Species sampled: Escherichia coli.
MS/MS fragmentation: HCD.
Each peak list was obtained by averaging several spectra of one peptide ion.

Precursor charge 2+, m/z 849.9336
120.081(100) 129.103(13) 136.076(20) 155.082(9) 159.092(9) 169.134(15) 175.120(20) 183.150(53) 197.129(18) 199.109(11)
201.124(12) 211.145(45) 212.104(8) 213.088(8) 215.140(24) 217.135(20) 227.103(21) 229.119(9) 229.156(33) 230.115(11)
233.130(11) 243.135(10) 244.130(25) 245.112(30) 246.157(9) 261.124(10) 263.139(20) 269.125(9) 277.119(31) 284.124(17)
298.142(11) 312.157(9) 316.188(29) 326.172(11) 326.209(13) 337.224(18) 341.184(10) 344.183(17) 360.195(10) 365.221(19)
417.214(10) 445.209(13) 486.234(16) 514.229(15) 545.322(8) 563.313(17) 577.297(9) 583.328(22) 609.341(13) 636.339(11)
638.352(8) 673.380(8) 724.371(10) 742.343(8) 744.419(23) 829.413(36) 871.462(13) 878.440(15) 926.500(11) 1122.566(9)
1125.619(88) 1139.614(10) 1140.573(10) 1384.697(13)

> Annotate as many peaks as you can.
120.081	immonium F
1125.619	y10
744.419	y6
175.120	y1
284.124	internal EPG
563.313	y10++
1384.697	y12-NH3
445.209	b4
298.142	b3
417.214	a4
246.157	y2
269.125	internal PGN
159.092	immonium W
545.322	y4
673.380	y5

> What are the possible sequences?
Q[Gln->pyro-Glu]SVFEPGNIAQWIAR
ID confidence: firm

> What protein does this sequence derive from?
DNA mismatch repair protein MutL (mutL, P23367), residues 549 to 563.

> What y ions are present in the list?
y1, y2, y4, y5, y6 and y10.

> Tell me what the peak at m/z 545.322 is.
Identity of m/z 545.322: y4 - the last 4 residues (WIAR), charge 1+.

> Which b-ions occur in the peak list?
b3 and b4.